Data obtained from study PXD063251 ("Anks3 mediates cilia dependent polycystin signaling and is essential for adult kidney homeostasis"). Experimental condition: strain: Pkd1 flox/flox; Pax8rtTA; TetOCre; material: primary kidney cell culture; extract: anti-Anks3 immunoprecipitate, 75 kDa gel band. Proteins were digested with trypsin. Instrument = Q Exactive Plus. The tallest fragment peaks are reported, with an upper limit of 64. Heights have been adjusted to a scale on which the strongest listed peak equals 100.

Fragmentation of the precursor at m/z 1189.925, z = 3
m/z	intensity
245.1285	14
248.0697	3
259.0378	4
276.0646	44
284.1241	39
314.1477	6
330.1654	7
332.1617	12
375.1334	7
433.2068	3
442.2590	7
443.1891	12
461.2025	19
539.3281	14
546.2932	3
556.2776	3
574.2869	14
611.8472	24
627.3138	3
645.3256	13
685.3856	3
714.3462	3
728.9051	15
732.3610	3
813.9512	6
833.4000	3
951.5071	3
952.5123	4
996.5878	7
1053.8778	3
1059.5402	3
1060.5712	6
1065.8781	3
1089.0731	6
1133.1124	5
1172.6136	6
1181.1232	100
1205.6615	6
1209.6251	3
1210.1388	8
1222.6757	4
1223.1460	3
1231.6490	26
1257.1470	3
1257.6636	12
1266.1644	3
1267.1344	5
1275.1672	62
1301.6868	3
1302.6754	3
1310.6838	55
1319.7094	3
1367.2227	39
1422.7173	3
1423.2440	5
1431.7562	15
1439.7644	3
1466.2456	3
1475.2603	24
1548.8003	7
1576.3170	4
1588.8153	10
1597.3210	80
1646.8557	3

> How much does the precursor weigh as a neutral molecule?
A neutral mass of 3566.753 Da follows from (m/z − 1.00728) × 3.

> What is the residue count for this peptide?
Its length is 33 residues.

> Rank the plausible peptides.
DC[Carbamidomethyl]VPFSELASTPSGAFFQGISFPEISTRPPLGR
Certainty: 0.99
Other possibilities: n/a

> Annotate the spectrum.
y5 (539.3281) | y8 2+ (442.2590) | y9 (996.5878) | y11 (1222.6757) | y11 2+ (611.8472) | y12 2+ (685.3856) | y13 2+ (728.9051) | y15 2+ (813.9512) | y17 2+ (951.5071) | y19 2+ (1060.5712) | y20 2+ (1089.0731) | y22 2+ (1181.1232) | y23 2+ (1231.6490) | y24 2+ (1275.1672) | y25 2+ (1310.6838) | y26 2+ (1367.2227) | y27 2+ (1431.7562) | y28 2+ (1475.2603) | y29 2+ (1548.8003) | y30 2+ (1597.3210) | y31 2+ (1646.8557) | b2 (276.0646) | b3 (375.1334) | y11-NH3 (1205.6615) | y13-NH3 (1439.7644) | y22-NH3 2+ (1172.6136) | y23-NH3 2+ (1223.1460) | y24-H2O 2+ (1266.1644) | y25-H2O 2+ (1301.6868) | y27-H2O 2+ (1422.7173) | y27-NH3 2+ (1423.2440) | y28-H2O 2+ (1466.2456) | y30-NH3 2+ (1588.8153) | a2 (248.0697) | int PF (245.1285) | int PFS-H2O (314.1477) | int SEL (330.1654) | int PFS (332.1617) | int PFSE (461.2025) | int PFSEL (574.2869) | int PFSELA (645.3256)